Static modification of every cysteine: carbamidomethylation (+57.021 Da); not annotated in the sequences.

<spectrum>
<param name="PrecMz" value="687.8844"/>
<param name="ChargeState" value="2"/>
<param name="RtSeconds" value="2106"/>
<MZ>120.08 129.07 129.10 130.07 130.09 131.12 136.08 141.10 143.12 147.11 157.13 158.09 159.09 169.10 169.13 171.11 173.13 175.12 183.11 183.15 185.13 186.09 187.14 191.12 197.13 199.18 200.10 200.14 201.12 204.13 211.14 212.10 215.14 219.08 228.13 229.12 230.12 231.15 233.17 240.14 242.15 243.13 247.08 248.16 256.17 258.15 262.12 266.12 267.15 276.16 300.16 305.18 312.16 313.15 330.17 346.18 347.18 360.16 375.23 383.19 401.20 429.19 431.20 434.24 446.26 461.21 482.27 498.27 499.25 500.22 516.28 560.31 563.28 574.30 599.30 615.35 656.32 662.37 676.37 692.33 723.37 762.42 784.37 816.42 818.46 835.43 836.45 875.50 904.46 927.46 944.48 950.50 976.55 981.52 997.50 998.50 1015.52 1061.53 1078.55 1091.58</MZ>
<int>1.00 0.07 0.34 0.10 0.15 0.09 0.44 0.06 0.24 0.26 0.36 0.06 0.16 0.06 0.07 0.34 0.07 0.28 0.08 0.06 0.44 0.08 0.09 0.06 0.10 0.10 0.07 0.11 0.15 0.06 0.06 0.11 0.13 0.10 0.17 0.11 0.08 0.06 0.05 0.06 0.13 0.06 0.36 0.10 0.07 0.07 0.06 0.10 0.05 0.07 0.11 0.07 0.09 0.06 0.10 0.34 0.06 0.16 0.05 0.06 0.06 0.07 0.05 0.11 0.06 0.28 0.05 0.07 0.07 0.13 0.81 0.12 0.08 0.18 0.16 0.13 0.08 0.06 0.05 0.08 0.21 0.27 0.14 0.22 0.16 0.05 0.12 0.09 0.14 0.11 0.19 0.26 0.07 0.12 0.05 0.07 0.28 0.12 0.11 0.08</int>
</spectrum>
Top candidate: VALDTIFVPNTGK (prob. 99%)
PTMs: none
Theoretical neutral mass: 1373.7555 Da
Explained intensity: 31%
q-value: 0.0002
Source protein: Non-selective voltage-gated ion channel VDAC3 (VDAC3, A0A8V0Z4P3)
Position in protein: 119-131
Taxon: Gallus gallus
Neutral mass: 1373.754 Da
Order not shown by the fragments: V1-A2, P9-N10
Labelled peaks: 120.08 F immonium, 129.10 y1-H2O, 130.09 y1-NH3, 143.12 a2, 147.11 y1, 171.11 b2, 204.13 y2, 300.16 internal ALD, 305.18 y3, 312.16 internal LDT-H2O, 313.15 internal PNT, 330.17 internal LDT, 482.27 b5-H2O, 498.27 y5-H2O, 499.25 y5-NH3, 516.28 y5, 615.35 y6, 762.42 y7, 875.50 y8, 976.55 y9, 1091.58 y10

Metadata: The material is from Gallus gallus. Conditions of this sample: material: enrichment culture cell pellet from caecal digesta; treatment: 13C-labelled myo-inositol, 1 mM; dose: 1 mM; time: 8 hour incubation; medium: anaerobic minimal medium, 39 °C. Digestion was done with trypsin. Instrument: Q Exactive HF, HCD.